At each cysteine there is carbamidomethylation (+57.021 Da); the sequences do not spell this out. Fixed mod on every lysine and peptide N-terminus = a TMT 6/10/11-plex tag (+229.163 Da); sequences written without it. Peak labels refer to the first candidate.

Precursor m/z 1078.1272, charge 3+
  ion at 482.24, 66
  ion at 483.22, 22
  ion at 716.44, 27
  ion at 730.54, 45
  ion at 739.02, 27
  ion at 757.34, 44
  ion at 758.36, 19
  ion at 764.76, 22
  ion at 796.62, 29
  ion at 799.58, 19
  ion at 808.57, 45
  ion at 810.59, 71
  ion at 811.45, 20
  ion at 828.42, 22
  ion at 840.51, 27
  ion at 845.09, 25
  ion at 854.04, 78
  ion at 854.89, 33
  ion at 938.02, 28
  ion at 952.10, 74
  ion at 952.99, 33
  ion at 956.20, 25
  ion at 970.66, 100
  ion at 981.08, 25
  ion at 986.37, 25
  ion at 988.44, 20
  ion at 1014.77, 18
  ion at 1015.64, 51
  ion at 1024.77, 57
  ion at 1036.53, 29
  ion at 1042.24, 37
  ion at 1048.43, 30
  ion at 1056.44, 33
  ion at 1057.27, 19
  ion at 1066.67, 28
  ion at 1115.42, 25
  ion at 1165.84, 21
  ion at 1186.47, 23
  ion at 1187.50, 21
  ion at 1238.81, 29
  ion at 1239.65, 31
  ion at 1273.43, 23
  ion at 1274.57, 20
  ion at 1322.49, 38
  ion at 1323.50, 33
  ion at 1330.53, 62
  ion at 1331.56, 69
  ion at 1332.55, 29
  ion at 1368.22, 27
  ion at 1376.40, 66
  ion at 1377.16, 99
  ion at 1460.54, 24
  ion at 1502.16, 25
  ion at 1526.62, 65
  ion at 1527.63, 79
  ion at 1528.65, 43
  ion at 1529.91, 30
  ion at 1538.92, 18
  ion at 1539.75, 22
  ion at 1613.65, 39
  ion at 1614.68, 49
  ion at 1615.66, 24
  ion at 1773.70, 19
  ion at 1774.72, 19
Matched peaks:
| m/z | ion |
|---|---|
| 482.24 | y4 |
| 986.37 | y8 |
| 1186.47 | y10 |
| 1273.43 | y11 |
| 1330.53 | y12 |
| 1526.62 | y14 |
| 1613.65 | y15 |
| 1773.70 | y16 |
| 956.20 | y17++ |
| 828.42 | b6 |
| 988.44 | b7 |
| 1322.49 | b10 |
| 730.54 | b11++ |
| 810.59 | b12++ |
| 854.04 | b13++ |
| 952.10 | b15++ |
| 1376.40 | b23++ |
| 1529.91 | b26++ |
| 757.34 | b5 or y6 |
| 1115.42 | b19-NH3++ or b19-H2O++ |
| 1238.81 | b21++ or y22++ |
| 483.22 | y4 13C |
| 1187.50 | y10 13C |
| 1274.57 | y11 13C |
| 1323.50 | b10 13C |
| 1614.68 | y15 13C |
| 1774.72 | y16 13C |
Match: LGNNEACSSCHCSPVGSLSTQCDSYGR (prob. 99%)
Molecular formula: C124[13C]4H203N40[15N]O49S4; Calculated monoisotopic mass: 3231.3641 Da; Share of listed intensity explained: 45%; Protein: Laminin subunit gamma-1 (LAMC1, P11047); Residues: 389-415; Observed mass: 3231.360 Da

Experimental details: This sample is of Homo sapiens origin. Proteins were digested with trypsin. Fragmentation: CID; instrument: Orbitrap Fusion. Fragments were measured at unit resolution, so match them within 0.5 m/z.